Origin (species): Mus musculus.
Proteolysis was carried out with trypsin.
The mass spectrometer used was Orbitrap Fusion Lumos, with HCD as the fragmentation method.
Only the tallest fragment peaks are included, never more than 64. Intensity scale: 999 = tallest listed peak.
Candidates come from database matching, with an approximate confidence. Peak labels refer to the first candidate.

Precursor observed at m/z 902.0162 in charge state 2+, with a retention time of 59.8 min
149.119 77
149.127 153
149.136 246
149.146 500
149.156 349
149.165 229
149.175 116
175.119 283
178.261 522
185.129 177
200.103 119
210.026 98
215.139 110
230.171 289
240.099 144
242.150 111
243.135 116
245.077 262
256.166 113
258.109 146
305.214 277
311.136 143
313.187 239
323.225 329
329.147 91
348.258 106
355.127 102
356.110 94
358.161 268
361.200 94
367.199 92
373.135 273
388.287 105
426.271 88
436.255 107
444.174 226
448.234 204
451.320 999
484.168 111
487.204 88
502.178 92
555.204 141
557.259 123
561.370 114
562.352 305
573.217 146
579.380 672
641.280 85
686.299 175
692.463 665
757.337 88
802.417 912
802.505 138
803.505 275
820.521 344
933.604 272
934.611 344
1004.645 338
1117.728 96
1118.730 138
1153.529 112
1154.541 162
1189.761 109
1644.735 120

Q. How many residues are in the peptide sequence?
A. The peptide is 13 residues long.

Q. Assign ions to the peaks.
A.
215.139,a2
243.135,b2
256.166,int ALA
305.214,whole tag
311.136,int EQA-H2O
313.187,int QAL
329.147,int EQA
355.127,int DEQ-H2O
358.161,b3
373.135,int DEQ
426.271,int LALQ
444.174,int DEQA
451.320,y1
487.204,b4
502.178,int EDEQ
561.370,y2-H2O
562.352,y2-NH3
579.380,y2
686.299,b6
692.463,y3
802.505,y4-H2O
820.521,y4
933.604,y5
1004.645,y6
1117.728,y7

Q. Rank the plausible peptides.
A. IEDEQALALQLQK(+304.21), probability 99%

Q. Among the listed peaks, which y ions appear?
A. y1, y2, y3, y4, y5, y6 and y7.

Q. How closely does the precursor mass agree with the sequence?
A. The theoretical m/z is 902.0128, which gives an error of +3.8 ppm.